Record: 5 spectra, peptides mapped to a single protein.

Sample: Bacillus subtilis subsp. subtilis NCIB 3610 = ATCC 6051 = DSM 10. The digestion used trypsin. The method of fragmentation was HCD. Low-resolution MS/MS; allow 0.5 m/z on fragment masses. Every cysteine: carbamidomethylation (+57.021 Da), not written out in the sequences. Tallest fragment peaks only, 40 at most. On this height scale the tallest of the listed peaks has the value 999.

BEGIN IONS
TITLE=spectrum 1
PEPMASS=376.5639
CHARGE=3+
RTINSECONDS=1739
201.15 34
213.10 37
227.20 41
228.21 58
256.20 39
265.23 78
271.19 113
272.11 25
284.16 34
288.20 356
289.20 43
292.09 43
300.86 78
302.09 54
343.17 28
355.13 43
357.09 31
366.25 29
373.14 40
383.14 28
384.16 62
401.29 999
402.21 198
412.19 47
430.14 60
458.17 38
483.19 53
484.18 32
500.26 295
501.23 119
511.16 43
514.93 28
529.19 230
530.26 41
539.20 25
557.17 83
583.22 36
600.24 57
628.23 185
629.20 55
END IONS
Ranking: {"VKEGDVVIIR": "secure"}
Fragment ions: 288.20 is y2 | 401.29 is y3 | 500.26 is y4 | 228.21 is b2 | 357.09 is b3 | 529.19 is b5 | 628.23 is b6 | 271.19 is y2-NH3 | 402.21 is y3 isotope | 501.23 is y4 isotope | 530.26 is b5 isotope | 629.20 is b6 isotope

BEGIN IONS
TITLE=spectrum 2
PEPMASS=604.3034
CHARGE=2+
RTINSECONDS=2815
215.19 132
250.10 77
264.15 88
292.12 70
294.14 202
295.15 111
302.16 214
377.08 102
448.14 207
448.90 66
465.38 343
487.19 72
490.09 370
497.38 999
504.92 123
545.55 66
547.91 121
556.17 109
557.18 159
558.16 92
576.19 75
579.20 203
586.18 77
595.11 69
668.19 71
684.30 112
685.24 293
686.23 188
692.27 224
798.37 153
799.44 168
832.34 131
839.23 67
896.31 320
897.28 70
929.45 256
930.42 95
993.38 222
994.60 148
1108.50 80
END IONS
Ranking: {"ITPGM[Oxidation]LMAAMR": "probable"}
Fragment ions: 377.08 is y3 | 448.14 is y4 | 579.20 is y5 | 692.27 is y6 | 839.23 is y7 | 896.31 is y8 | 993.38 is y9 | 497.38 is y9++ | 547.91 is y10++ | 215.19 is b2 | 294.14 is b3-H2O | 595.11 is prec-H2O++ | 897.28 is y8 isotope

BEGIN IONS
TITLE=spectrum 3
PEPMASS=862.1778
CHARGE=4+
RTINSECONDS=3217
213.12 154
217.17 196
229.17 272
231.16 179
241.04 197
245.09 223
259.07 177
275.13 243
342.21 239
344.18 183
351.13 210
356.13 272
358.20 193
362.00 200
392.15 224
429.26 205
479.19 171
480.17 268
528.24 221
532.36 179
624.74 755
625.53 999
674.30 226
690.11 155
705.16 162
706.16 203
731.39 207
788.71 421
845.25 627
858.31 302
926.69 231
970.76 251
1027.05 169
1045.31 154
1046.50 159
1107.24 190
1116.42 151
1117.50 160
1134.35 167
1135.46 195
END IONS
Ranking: {"EEDFGKPFIAVCNSYIDIVPGHVHLQEFGK": "secure"}
Fragment ions: 351.13 is y3 | 480.17 is y4 | 858.31 is y7 | 479.19 is y8++ | 624.74 is y11++ | 674.30 is y12++ | 845.25 is y15++ | 926.69 is y16++ | 1027.05 is y18++ | 1107.24 is y19++ | 259.07 is b2 | 706.16 is b6 | 532.36 is b9++ | 1134.35 is b10 | 356.13 is b3-H2O | 1046.50 is b9-NH3 | 1116.42 is b10-H2O | 1117.50 is b10-NH3 | 231.16 is a2 | 241.04 is b2-H2O or y4++ | 788.71 is y14++ or b14-H2O++

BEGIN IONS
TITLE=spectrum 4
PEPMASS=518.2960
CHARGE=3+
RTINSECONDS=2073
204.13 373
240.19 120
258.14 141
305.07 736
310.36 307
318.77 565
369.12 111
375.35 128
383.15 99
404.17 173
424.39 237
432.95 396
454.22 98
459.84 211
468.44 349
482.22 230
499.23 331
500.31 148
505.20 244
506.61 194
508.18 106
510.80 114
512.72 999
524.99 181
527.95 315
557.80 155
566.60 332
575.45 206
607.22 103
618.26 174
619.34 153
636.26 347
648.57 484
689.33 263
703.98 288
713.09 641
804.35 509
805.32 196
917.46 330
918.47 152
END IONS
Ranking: {"KEGALHLDALTVTGK": "secure"}
Fragment ions: 204.13 is y2 | 305.07 is y3 | 404.17 is y4 | 505.20 is y5 | 618.26 is y6 | 689.33 is y7 | 804.35 is y8 | 917.46 is y9 | 527.95 is y10++ | 648.57 is y13++ | 713.09 is y14++ | 258.14 is b2 | 499.23 is b5 | 636.26 is b6 | 318.77 is b6++ | 375.35 is b7++ | 432.95 is b8++ | 468.44 is b9++ | 524.99 is b10++ | 369.12 is b4-NH3 | 482.22 is b5-NH3 | 575.45 is b11++ or y11-H2O++ | 703.98 is b14++ or y14-H2O++ | 500.31 is b5 isotope | 805.32 is y8 isotope | 918.47 is y9 isotope

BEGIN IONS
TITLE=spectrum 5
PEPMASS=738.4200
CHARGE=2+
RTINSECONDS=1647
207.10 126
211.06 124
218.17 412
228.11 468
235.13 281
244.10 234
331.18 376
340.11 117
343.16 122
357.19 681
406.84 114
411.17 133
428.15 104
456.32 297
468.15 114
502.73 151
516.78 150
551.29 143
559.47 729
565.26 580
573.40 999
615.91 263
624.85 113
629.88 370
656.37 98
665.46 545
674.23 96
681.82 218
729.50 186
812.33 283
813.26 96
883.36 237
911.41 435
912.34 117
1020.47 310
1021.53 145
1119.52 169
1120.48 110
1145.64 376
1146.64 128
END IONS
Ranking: {"INEVAERVPHLAK": "secure"}
Fragment ions: 218.17 is y2 | 331.18 is y3 | 468.15 is y4 | 565.26 is y5 | 1020.47 is y9 | 1119.52 is y10 | 624.85 is y11++ | 681.82 is y12++ | 228.11 is b2 | 357.19 is b3 | 456.32 is b4 | 656.37 is b6 | 812.33 is b7 | 406.84 is b7++ | 911.41 is b8 | 1145.64 is b10 | 573.40 is b10++ | 629.88 is b11++ | 665.46 is b12++ | 615.91 is y11-H2O++ | 211.06 is b2-NH3 | 340.11 is b3-NH3 | 428.15 is a4 | 729.50 is prec-H2O++ | 813.26 is b7 isotope | 912.34 is b8 isotope | 1021.53 is y9 isotope | 1120.48 is y10 isotope | 1146.64 is b10 isotope

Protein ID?
Dihydroxy-acid dehydratase (ilvD, P51785).

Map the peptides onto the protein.
EEDFGKPFIAVCNSYIDIVPGHVHLQEFGK (29-58), ITPGMLMAAMR (125-135), INEVAERVPHLAK (294-306), KEGALHLDALTVTGK (334-348), VKEGDVVIIR (426-435).

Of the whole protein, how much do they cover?
Of 558 residues, they cover 79 (14%).